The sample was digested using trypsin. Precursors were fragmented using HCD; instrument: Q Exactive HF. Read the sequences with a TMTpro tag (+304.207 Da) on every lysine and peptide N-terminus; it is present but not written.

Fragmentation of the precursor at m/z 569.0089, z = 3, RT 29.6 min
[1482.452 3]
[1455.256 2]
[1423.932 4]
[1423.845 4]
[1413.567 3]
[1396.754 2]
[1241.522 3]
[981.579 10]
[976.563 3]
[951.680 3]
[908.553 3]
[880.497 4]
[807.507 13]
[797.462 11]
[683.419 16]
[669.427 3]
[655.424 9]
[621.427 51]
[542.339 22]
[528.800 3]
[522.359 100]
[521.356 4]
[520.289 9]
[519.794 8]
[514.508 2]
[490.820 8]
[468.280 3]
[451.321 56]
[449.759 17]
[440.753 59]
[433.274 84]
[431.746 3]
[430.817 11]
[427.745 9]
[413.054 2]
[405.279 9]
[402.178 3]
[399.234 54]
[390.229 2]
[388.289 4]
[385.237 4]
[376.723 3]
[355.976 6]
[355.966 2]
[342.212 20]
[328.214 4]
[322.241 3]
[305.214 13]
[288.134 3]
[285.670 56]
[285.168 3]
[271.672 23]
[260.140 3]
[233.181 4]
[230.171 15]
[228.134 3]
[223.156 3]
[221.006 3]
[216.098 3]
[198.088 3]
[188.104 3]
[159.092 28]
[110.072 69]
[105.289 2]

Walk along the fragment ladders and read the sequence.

From precursor m/z 569.0089 and charge 3+, the neutral mass comes to 1704.005 Da.

In the y series, reading runs from the C-terminus and begins at water plus a proton (19.018):
y1 451.321: +432.303 = K(+304.21)
y2 522.359: +71.038 = A
y3 621.427: +99.068 = V
y4 807.507: +186.080 = W
y5 908.553: +101.046 = T
Subtracting the last y ion from MH+: 796.46 = unidentified residues

The b ladder begins at 1.007 (a proton) and is read from the N-terminus:
b1 433.274: +432.267 = Q with the terminal +304.21
b3 683.419: +250.145 = a gap, perhaps H + L/I
b4 797.462: +114.043 = N

These singly charged ions give only part of the sequence: Q<250.145>NTWVAK.

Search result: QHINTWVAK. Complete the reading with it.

HI accounts for the 250.145 gap (calc. 250.143).
Total: 1703.997 Da calculated, 1704.005 Da from the precursor.

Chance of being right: 99%
Peak labels: 110.072 (imm H), 159.092 (imm W), 188.104 (internal-NT-CO), 198.088 (internal-NT-H2O), 216.098 (internal-NT), 228.134 (internal-IN), 260.140 (internal-TW-CO), 285.670 (b2++), 288.134 (internal-TW), 305.214 (whole tag), 342.212 (b3++), 390.229 (b4-H2O++), 399.234 (b4++), 402.178 (internal-NTW), 405.279 (a1+), 433.274 (b1+), 440.753 (b5-H2O++), 449.759 (b5++), 451.321 (y1+), 522.359 (y2+), 542.339 (a2+), 621.427 (y3+), 655.424 (a3+), 683.419 (b3+), 797.462 (b4+), 807.507 (y4+), 880.497 (b5-H2O+), 908.553 (y5+)